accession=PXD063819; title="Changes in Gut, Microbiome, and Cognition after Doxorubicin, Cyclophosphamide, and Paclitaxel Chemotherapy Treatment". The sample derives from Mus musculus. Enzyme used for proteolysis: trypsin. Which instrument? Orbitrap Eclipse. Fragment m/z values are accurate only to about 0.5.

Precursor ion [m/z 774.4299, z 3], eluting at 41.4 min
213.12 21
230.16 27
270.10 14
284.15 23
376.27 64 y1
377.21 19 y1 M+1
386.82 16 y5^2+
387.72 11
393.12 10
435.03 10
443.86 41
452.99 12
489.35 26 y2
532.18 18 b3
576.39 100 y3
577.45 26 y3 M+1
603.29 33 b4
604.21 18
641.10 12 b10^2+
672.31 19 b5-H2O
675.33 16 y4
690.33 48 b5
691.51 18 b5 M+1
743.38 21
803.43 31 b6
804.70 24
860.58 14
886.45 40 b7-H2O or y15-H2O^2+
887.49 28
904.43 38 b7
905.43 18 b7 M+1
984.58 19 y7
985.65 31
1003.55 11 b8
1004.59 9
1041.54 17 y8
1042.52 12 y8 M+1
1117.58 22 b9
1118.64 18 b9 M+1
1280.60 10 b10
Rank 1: (+229.16)-SNTASLTVNYGPDPVSIK(+229.16)
Estimated probability: 99%
Modified residues: a TMT 6/10/11-plex tag on the N-terminus and a TMT 6/10/11-plex tag on K18
Chemical formula: C97[13C]8H171N23[15N]2O33
Mass error: -0.1 ppm
Intensity explained: 68%
Bond coverage: 14 of 17
Species: Mus musculus
Measured neutral mass: 2320.268 Da
Residues whose order the peaks leave open: S1-T3, P12-D13